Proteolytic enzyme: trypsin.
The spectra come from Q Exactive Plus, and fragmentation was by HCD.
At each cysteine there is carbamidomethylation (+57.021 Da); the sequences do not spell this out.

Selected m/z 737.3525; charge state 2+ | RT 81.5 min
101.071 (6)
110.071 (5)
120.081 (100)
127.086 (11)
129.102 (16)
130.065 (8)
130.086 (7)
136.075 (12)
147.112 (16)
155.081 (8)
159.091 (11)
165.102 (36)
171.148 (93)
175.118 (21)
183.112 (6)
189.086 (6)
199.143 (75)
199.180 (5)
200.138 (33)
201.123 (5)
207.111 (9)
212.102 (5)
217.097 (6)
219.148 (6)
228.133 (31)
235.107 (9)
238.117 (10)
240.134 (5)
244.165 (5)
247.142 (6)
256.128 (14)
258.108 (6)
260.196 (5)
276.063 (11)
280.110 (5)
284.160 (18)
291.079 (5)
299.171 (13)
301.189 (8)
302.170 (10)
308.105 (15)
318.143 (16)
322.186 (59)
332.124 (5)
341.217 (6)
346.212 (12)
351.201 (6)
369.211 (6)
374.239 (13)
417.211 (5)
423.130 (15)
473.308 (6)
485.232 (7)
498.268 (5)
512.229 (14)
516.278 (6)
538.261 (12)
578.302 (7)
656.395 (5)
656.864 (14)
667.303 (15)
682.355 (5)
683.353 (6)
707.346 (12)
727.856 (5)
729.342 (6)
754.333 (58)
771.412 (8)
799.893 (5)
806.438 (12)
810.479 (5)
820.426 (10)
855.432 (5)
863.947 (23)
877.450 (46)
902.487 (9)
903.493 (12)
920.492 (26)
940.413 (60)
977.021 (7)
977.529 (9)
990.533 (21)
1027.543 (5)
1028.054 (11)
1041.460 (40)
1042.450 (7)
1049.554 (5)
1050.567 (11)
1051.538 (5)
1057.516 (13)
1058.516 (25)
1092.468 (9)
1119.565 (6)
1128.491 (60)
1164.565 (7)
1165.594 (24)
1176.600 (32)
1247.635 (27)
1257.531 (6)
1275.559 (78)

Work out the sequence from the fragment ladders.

Neutral precursor mass: 1472.690 Da, from m/z 737.3525 at charge 2+.

y series, reading in from the C-terminus, initial value water plus a proton (19.018):
y1 175.118: +156.100 = R
y2 322.186: +147.068 = F
y4 538.261: +216.075 = a gap that may be D + T, or E + S (this step gives no order)
y5 667.303: +129.042 = E
y6 754.333: +87.030 = S
y7 940.413: +186.080 = W
y8 1041.460: +101.047 = T
y9 1128.491: +87.031 = S
y10 1275.559: +147.068 = F
From the last y ion to the whole peptide (MH+): 198.14 = perhaps V + V

b ions, from the N-terminus, starting at a proton (1.007):
b2 199.143: +198.136 = perhaps V + V
b3 346.212: +147.069 = F

Sequence with mass gaps: <198.136>FSTWSE<216.075>FR.

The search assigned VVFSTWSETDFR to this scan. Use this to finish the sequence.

VV weighs 198.137, for the gap of 198.136.
TD weighs 216.075, for the gap of 216.075.
The whole peptide comes to 1472.694 Da, against 1472.690 measured.

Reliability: confident
Annotated peaks: imm. F = 120.081, imm. W = 159.091, a2 = 171.148, y1 = 175.118, internal ST = 189.086, b2 = 199.143, internal FS-CO = 207.111, internal FS-H2O = 217.097, internal VF-CO = 219.148, internal FS = 235.107, internal VF = 247.142, y2 = 322.186, b3 = 346.212, y8-H2O²⁺ = 512.229, b5-H2O = 516.278, y4 = 538.261, y5 = 667.303, y6 = 754.333, y7 = 940.413, y8 = 1041.460, y9 = 1128.491, y10 = 1275.559
Looks chimeric with: NLAGEIGLEFQQR, 2+, precursor 737.89. Ions: b2 = 228.133, b3 = 299.171, b5 = 485.232, y4 = 578.302, y5 = 707.346, y6 = 820.426, y7 = 877.450, y8 = 990.533, y10 = 1176.600, y11 = 1247.635